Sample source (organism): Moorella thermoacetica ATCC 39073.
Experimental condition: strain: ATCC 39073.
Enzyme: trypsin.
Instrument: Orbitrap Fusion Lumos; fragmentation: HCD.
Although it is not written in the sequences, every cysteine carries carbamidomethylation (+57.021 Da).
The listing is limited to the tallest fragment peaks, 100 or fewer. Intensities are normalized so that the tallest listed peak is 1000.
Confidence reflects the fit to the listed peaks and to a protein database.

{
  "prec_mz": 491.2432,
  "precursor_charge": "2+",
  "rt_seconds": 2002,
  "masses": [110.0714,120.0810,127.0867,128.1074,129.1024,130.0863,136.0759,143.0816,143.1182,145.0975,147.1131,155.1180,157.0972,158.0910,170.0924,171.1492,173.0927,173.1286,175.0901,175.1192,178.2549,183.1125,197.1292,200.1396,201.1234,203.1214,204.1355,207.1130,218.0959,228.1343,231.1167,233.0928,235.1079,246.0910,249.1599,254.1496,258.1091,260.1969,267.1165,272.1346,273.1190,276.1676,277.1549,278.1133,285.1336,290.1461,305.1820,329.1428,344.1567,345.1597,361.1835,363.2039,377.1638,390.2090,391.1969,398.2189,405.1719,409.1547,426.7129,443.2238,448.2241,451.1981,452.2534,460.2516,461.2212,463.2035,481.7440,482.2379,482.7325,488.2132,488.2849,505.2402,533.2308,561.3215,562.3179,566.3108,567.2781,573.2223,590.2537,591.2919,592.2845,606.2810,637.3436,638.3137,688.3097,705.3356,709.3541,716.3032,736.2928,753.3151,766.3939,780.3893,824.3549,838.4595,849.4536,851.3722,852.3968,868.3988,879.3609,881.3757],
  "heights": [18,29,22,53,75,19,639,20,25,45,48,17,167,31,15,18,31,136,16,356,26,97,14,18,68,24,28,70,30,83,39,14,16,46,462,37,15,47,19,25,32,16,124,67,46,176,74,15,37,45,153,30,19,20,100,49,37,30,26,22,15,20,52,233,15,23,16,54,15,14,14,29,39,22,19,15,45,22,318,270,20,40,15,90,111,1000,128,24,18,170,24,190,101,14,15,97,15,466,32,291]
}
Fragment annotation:
705.3356 y6
136.0759 Y immonium
868.3988 y7
249.1599 a2
175.1192 y1
591.2919 y5
460.2516 y4
290.1461 y2
361.1835 y3
277.1549 b2
688.3097 y6-NH3
391.1969 b3
851.3722 y7-NH3
278.1133 int YN
482.2379 p-H2O++
246.0910 int NM
345.1597 int NMV
231.1167 int MV
344.1567 y3-NH3
273.1190 y2-NH3
158.0910 y1-NH3
409.1547 int YNM
363.2039 a3
218.0959 int NM-CO
272.1346 y2-H2O
203.1214 int MV-CO
443.2238 y4-NH3
482.7325 p-NH3++
Interpretation: IYNMVADR (confidence 99%)
Elemental formula: C42H68N12O13S; Calculated monoisotopic mass: 980.4750 Da; Mass error: -3.2 ppm; Share of listed intensity explained: 58%; Cleavages seen: 7 of 7; Measured neutral mass: 980.472 Da
Probably mixed in: VTAAADFTGK, 2+, precursor 490.76. Ions: y1 147.1131, b2 201.1234, y2 204.1355, y3 305.1820, y4 452.2534, y5 567.2781, y6 638.3137, y7 709.3541, y8 780.3893